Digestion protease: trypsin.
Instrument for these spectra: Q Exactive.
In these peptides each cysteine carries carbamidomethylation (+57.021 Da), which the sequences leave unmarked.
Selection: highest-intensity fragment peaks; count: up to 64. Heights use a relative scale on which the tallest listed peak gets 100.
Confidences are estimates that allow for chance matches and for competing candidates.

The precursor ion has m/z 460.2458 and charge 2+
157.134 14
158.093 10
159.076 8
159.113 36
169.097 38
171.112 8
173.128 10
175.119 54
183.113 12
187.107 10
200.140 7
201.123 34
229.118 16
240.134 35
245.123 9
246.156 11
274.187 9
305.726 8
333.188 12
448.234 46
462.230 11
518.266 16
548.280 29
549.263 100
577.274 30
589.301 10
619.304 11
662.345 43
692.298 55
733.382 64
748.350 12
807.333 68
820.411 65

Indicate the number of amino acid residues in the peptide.
It has 9 residues.

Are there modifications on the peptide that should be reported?
No, none.

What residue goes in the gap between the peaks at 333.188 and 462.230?
A difference of 129.042 is observed; it matches glutamate (E), residue mass 129.043.

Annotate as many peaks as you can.
y1 +R at 175.119, y3 +AS at 333.188, y4 +E at 462.230, y5 +S at 549.263, y6 +L at 662.345, y7 +A at 733.382, y8 +S at 820.411, b2 +VS at 187.107, y1-NH3 at 158.093, y2-NH3 at 245.123, b2-H2O at 169.097, b3-H2O at 240.134, a2 at 159.113, internal-SA at 159.076, internal-LS-CO at 173.128, internal-LS-H2O at 183.113, internal-LS at 201.123

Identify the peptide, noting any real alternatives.
VSALSEASR
Conf.: 0.99
Alternative assignments: none
Likely also present: LDDEAMAR (2+, m/z 460.71): b2 at 229.118, y2 at 246.156, y4 at 448.234, y5 at 577.274, y6 at 692.298, y7 at 807.333